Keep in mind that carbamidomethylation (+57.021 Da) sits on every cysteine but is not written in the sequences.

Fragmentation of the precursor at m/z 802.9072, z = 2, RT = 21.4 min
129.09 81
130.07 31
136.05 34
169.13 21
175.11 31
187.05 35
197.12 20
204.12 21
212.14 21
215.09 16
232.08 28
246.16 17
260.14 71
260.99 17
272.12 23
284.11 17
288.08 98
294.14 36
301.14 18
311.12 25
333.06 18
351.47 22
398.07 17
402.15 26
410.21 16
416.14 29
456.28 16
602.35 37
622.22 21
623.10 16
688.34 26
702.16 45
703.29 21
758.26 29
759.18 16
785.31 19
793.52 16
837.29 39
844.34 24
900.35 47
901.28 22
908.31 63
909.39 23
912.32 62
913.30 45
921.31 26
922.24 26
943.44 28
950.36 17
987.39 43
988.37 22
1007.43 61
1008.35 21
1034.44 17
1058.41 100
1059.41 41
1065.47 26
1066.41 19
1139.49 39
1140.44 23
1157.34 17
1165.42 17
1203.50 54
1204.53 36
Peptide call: TWNPVVASQSQLM(ox)K, probability 99%
Modifications: oxidation on M13; Elemental formula: C70H113N19O22S; Mass error: -1.9 ppm; Share of listed intensity explained: 33%; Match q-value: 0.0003; Stretches of unproven order: T1-W2, P4-V5, S8-Q9, S10-L12, M13-K14
Assigned peaks: 288.08 (b2), 129.09 (y1-H2O), 260.14 (a2), 908.31 (y8), 1007.43 (y9), 1203.50 (y11), 837.29 (y7), 602.35 (y11(2+)), 294.14 (y2), 1204.53 (y11 iso1), 402.15 (b3), 909.39 (y8 iso1), 1008.35 (y9 iso1), 622.22 (y5)

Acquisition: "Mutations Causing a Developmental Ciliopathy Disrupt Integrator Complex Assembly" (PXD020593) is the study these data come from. Organisms in this study: Drosophila melanogaster and Homo sapiens. Protein digestion was performed with trypsin. Measurements were performed with Orbitrap Fusion as the instrument. The fragment scans are low resolution (about ±0.5 m/z).